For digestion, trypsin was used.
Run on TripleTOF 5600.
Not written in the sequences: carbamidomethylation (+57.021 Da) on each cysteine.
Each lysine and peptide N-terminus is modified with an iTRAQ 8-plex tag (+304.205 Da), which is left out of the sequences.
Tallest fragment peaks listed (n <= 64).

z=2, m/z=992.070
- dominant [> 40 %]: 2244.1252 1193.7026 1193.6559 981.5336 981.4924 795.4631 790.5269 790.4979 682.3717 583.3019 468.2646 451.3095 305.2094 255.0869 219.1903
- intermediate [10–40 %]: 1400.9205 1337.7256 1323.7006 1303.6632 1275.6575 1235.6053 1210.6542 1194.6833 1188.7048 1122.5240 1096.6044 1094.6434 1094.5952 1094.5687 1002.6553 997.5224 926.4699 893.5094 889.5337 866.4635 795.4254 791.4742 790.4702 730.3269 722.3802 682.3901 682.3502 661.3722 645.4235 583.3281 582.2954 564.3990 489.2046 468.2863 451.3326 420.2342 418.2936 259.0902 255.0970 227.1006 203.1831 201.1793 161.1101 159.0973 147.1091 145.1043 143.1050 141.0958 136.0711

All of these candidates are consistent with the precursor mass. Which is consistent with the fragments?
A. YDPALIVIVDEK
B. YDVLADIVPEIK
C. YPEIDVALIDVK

Chosen: B (YDVLADIVPEIK).

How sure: 99%
Fragment ions:
* 305.21 = whole tag
* 451.31 = y1
* 564.40 = y2
* 583.30 = b2
* 682.37 = b3
* 790.50 = y4
* 795.46 = b4
* 981.53 = b6
* 1002.66 = y6
* 1094.60 = b7
* 1188.70 = y8
* 1193.66 = b8